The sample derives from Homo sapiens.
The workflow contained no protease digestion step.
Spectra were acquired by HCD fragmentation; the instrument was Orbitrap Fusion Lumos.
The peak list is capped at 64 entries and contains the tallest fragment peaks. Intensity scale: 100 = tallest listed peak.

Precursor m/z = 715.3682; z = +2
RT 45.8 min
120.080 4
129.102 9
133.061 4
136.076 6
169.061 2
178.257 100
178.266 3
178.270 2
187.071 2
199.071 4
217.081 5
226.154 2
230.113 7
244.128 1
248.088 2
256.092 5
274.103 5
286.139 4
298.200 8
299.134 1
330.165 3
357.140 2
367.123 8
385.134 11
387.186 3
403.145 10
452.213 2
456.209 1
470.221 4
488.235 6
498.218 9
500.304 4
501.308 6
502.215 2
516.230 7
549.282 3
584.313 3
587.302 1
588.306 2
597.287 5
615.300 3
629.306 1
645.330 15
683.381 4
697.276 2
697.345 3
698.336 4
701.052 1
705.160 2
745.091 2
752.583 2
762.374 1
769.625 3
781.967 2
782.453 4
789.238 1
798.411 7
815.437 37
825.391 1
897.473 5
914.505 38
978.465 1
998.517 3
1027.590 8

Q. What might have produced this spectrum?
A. EGSEIVVAGRIADN
Posterior probability: 0.99

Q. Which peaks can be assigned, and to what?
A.
133.061  y(1)
248.088  y(2)
588.306  y(5)
645.330  y(6)
815.437  y(8)
914.505  y(9)
1027.590  y(10)
187.071  b(2)
274.103  b(3)
403.145  b(4)
516.230  b(5)
615.300  b(6)
998.517  b(10)
798.411  y(8)-17
897.473  y(9)-17
169.061  b(2)-18
256.092  b(3)-18
385.134  b(4)-18
498.218  b(5)-18
597.287  b(6)-18
488.235  a(5)
587.302  a(6)
199.071  internal SE-18
217.081  internal SE
330.165  internal SEI
387.186  internal GSEI

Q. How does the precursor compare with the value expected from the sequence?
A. Against the calculated m/z of 715.3677, the error is +0.7 ppm.

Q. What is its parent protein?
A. Inter-alpha-trypsin inhibitor heavy chain H1 (ITIH1, P19827), residues 505 to 518.